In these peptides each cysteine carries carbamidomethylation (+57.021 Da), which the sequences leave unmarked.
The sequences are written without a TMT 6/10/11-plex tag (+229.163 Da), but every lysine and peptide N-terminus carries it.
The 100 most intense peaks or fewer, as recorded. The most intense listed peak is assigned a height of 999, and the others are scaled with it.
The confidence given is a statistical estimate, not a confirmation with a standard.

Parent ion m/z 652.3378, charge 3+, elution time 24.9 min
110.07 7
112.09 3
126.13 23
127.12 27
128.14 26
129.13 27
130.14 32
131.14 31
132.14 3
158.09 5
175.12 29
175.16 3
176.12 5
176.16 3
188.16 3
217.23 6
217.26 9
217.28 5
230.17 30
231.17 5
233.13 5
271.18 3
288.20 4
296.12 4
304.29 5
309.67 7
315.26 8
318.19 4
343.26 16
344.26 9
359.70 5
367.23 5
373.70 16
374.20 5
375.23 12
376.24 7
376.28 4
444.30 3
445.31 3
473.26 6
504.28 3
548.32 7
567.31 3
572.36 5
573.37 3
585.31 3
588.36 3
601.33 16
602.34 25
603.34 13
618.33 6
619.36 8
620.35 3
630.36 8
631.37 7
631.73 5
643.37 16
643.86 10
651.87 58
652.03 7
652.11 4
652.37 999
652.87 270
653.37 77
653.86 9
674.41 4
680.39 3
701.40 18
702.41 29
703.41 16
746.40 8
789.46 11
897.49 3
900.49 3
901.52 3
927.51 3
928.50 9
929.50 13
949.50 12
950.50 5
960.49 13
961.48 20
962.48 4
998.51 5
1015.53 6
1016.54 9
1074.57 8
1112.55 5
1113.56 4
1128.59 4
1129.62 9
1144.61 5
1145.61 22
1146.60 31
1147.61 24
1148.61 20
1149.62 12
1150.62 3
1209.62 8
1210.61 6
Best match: HHNQPYCGIAPYIR, 99%
Modified residues: only the fixed ones
Assignments: 130.14 (tag reporter) | 131.14 (tag reporter) | 230.17 (tag ion) | 175.12 (y(1)+) | 129.13 (tag reporter) | 127.12 (tag reporter) | 128.14 (tag reporter) | 602.34 (y(5)-NH3+) | 126.13 (tag reporter) | 373.70 (b(4)++) | 603.34 (y(5)-NH3+ iso1) | 949.50 (y(8)+) | 789.46 (y(7)+) | 1209.62 (y(10)+) | 746.40 (b(4)+) | 619.36 (y(5)+) | 548.32 (y(4)+) | 309.67 (b(3)++) | 110.07 (H immonium) | 618.33 (b(3)+) | 367.23 (b(1)+) | 176.12 (y(1)+ iso1) | 1112.55 (y(9)+) | 231.17 (tag ion iso1) | 374.20 (b(4)++ iso1) | 950.50 (y(8)+ iso1) | 158.09 (y(1)-NH3+) | 288.20 (y(2)+) | 1113.56 (y(9)+ iso1) | 504.28 (b(2)+) | 271.18 (y(2)-NH3+) | 112.09 (R-NH3 immonium) | 132.14 (tag reporter iso1)
Looks chimeric with: LTQEPESIR, 2+, precursor 651.37. Ions: 375.23 (y(3)+) | 444.30 (b(2)+) | 572.36 (b(3)+) | 601.33 (y(5)+) | 701.40 (b(4)+)

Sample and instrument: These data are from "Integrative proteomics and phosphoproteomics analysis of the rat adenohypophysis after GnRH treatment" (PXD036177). The origin of the sample is Rattus norvegicus. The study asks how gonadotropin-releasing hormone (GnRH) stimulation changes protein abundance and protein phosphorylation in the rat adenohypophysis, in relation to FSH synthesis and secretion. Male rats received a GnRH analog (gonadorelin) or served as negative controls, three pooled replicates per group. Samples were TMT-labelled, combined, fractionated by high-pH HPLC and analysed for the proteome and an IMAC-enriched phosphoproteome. The sample: material: adenohypophysis; multiplexed conditions: negative control and GnRH (gonadorelin) treated. Enzyme: trypsin. Recorded with HCD fragmentation (instrument: Q Exactive HF).